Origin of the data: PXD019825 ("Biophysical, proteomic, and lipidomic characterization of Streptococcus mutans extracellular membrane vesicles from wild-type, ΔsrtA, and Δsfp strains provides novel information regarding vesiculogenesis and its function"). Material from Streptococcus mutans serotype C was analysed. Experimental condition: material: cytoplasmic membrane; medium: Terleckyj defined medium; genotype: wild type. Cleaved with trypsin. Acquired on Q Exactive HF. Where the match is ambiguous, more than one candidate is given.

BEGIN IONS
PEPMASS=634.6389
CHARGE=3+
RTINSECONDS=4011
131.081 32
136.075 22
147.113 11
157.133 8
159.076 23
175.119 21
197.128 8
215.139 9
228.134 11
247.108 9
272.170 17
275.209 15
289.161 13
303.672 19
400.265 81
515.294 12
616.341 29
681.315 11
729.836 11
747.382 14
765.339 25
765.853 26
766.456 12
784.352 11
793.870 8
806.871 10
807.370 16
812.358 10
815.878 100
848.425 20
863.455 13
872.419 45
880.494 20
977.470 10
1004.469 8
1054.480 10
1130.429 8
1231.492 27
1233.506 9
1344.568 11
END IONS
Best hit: not identified